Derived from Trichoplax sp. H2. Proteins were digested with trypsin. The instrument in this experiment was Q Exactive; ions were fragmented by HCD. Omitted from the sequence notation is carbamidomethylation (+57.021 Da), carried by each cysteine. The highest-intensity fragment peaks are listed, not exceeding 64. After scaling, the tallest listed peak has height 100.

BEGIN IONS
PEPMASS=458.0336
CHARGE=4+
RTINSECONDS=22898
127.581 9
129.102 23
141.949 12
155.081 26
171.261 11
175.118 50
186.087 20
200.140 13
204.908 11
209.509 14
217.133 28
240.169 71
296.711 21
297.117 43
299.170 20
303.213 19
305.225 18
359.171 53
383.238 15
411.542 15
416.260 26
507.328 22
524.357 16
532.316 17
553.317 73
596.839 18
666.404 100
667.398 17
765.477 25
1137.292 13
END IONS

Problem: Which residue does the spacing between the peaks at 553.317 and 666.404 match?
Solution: The gap equals 113.087 and corresponds to leucine or isoleucine (L/I), which has a residue mass of 113.084.

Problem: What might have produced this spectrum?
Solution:
* KKPGIIEANLVLHQLR - 99%

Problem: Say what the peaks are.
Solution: 666.404 (y5) | 553.317 (y4) | 240.169 (b2-NH3) | 175.118 (y1) | 416.260 (y3) | 155.081 (internal PG) | 765.477 (y6) | 129.102 (b2(2+)) | 507.328 (b5-NH3) | 299.170 (internal ANL) | 186.087 (internal AN) | 596.839 (y10(2+)) | 532.316 (y9(2+)) | 524.357 (b5) | 383.238 (y6(2+))